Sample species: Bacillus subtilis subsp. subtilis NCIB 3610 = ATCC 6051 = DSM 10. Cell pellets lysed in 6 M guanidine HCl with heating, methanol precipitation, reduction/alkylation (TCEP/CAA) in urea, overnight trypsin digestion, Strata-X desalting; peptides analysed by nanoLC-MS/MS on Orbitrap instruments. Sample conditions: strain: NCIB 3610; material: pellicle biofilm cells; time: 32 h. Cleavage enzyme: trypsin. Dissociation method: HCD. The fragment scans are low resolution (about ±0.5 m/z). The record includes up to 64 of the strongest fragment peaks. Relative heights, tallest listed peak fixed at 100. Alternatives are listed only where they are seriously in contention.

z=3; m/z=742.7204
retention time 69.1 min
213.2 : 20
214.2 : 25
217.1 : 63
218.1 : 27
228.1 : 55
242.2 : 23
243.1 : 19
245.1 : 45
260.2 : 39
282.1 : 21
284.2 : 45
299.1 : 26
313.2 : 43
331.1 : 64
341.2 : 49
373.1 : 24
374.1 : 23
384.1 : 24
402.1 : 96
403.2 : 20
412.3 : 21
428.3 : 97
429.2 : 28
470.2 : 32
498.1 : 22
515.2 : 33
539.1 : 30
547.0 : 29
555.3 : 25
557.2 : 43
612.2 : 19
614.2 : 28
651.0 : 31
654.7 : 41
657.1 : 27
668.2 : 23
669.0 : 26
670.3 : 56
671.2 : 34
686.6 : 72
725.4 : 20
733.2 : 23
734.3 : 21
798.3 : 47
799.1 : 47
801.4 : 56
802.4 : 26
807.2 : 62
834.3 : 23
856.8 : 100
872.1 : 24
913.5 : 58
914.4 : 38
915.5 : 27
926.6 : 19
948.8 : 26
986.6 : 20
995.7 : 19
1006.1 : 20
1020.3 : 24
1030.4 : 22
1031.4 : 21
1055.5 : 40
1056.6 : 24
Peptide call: DTNALVQIAGNVEHDFELLK (prob. 0.99)
PTMs: none
Elemental formula: C98H156N26O33
Precursor error: +2.9 ppm
Explained intensity: 31%
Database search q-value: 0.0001
Protein match: UDP-glucose 6-dehydrogenase YwqF (ywqF, P96718)
Position in protein: 264-283
Residues the ladder does not order: D1-T2, Q7-I8, G10-V12, E13-L18, L19-K20
Interpreted peaks: {"y15++": 856.8, "b4": 402.1, "y12++": 686.6, "b3": 331.1, "b2": 217.1, "y14++": 807.2, "y2": 260.2, "b5": 515.2, "y11++": 651.0, "y17++": 948.8, "b4-H2O": 384.1, "y2-H2O": 242.2, "y8": 1030.4, "b4 13C": 403.2, "b7-NH3": 725.4, "b9": 926.6}